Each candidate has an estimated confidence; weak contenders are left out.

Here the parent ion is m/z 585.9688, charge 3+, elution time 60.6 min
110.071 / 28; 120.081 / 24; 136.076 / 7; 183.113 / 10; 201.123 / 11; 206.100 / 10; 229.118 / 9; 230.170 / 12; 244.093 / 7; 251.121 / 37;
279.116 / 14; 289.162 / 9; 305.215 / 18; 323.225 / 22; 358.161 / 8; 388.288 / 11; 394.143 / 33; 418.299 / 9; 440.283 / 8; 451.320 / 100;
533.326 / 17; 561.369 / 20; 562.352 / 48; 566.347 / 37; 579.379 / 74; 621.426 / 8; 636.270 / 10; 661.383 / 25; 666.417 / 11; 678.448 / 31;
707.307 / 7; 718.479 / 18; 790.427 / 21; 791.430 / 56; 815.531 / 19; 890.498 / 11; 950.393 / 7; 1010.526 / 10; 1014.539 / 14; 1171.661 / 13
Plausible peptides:
* MFDLEANEQVQK(tmtpro) [high, 99%]
PTMs: a TMTpro tag on K12 | Formula: C70[13C]7H123N17[15N]2O25S | Monoisotopic mass: 1754.8834 Da | Explained intensity: 54% | Cleavages seen: 8 of 11 | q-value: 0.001 | Protein match: A-type potassium channel modulatory protein DPP6 (Dpp6, P46101) | Residues whose order the peaks leave open: M1-F2, L4-E5, N7-E8
Interpreted peaks:
- 451.320: y(1)
- 579.379: y(2)
- 562.352: y(2)-NH3
- 251.121: a(2)
- 394.143: b(3)
- 678.448: y(3)
- 120.081: immonium F
- 561.369: y(2)-H2O
- 305.215: tag ion
- 279.116: b(2)
- 201.123: int(DL-CO)
- 636.270: b(5)
- 229.118: int(DL)
- 358.161: int(DLE)
- 244.093: int(NE)
- 950.393: b(8)
- 707.307: b(6)

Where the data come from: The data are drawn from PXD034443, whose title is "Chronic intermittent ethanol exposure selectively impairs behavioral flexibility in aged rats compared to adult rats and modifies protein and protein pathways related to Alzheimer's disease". The specimen is from Rattus norvegicus. The sample: material: hippocampus; time: young adult (8 weeks old at start); tmt mix: ethanol gavage and water gavage rats; fraction: 15. The digesting enzyme was trypsin. The spectra were recorded on Q Exactive HF.